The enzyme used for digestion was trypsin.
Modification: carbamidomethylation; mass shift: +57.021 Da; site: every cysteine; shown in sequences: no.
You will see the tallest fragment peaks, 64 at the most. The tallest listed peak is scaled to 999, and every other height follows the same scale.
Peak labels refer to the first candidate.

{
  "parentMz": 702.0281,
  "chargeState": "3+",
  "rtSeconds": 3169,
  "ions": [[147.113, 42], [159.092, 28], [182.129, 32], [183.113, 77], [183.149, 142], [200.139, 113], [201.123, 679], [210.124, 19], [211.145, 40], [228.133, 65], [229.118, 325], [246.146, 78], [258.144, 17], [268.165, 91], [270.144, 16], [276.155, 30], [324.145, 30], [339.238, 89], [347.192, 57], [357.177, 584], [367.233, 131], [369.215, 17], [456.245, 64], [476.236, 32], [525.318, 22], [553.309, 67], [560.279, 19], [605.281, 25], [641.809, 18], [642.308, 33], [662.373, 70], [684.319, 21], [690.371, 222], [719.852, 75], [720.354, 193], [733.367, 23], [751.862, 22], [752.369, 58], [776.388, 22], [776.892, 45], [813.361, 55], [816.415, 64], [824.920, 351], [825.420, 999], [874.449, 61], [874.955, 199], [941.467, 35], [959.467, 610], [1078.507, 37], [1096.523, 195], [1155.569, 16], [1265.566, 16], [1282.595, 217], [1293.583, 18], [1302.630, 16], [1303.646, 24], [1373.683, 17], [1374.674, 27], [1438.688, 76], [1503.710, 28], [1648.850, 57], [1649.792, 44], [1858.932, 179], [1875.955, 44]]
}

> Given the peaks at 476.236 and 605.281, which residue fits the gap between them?
Gap 129.045: glutamate (E), residue mass 129.043.

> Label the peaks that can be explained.
y1 at 147.113, y2 at 276.155, y3 at 347.192, y4 at 476.236, y5 at 605.281, y6 at 733.367, y8 at 959.467, y9 at 1096.523, y10 at 1282.595, y10++ at 641.809, y12 at 1438.688, y12++ at 719.852, y13++ at 776.388, y14 at 1648.850, y14++ at 824.920, y15++ at 874.449, y16 at 1875.955, b2 at 229.118, b3 at 357.177, b4 at 456.245, y2-H2O at 258.144, y8-H2O at 941.467, y9-H2O at 1078.507, y10-NH3 at 1265.566, y14-NH3++ at 816.415, y16-NH3 at 1858.932, a2 at 201.123, internal PI-CO at 183.149, internal QV-CO at 200.139, internal PI at 211.145, internal QV at 228.133, internal PIG at 268.165, internal WH at 324.145, internal VPIG at 367.233, internal PIGVW at 553.309, internal PEKEEA at 684.319, internal PIGVWH at 690.371, imm. W at 159.092

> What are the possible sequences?
DIQVPIGVWHPEKEEAEK
ID confidence: almost certain, 99%

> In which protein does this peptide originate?
S-adenosyl-L-methionine-dependent methyltransferase (SMACR_10536, A0A8S8ZBB9), residues 183 to 200.

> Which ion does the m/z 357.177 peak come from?
That's b3 at m/z 357.177, in other words the first 3 residues (DIQ), charge 1+.

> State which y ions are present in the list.
y1, y2, y3, y4, y5, y6, y8, y9, y10, y12, y13, y14, y15 and y16.